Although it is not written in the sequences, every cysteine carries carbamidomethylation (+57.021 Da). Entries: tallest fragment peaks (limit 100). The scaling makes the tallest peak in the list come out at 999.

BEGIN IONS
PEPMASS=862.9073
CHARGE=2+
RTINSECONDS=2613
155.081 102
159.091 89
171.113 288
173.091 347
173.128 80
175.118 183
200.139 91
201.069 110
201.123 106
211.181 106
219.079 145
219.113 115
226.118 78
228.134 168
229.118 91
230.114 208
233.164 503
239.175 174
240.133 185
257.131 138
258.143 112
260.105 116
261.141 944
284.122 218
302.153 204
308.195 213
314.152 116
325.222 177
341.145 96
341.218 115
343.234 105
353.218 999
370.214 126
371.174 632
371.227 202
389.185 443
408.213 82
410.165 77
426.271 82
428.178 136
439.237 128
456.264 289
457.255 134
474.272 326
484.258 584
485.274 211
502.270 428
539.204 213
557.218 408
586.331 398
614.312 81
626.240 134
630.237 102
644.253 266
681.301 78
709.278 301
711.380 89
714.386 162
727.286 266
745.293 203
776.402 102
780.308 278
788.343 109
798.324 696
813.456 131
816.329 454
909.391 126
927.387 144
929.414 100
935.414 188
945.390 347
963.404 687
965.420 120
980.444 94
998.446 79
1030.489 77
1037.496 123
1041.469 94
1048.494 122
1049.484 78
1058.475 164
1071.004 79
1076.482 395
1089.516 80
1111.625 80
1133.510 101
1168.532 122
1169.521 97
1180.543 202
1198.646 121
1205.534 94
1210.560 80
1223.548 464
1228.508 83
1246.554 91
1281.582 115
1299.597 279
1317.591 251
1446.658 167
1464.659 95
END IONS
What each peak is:
y2	261.14
b4-H2O	371.17
b5-H2O	484.26
y12	1223.55
b4	389.19
b5	502.27
internal PADGSE	557.22
a5	474.27
b2	171.11
b14-H2O	1299.60
b14	1317.59
internal PAD	284.12
b3	302.15
b15-H2O	1446.66
b11	1058.48
internal PADGS	428.18
internal PADG	341.15
b15	1464.66
y12-H2O	1205.53
b13	1246.55
y3	408.21
a11	1030.49
First choice: GLMSLPADGSESTAFIE
Assignment confidence: confident
Mods: none
Formula: C74H117N17O28S
Precursor error: +1.5 ppm
Bonds covered: 8 of 16
Measured neutral mass: 1723.800 Da
Order taken from the database: G1-L2, P6-E11, S12-T13, I16-E17

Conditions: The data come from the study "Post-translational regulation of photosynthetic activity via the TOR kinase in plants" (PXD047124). Organism(s): Nicotiana benthamiana. Sample conditions: material: leaf; treatment: AZD-8055 (TOR inhibitor); dose: 10 µM. Digestion protease: trypsin. These are HCD spectra acquired on Q Exactive.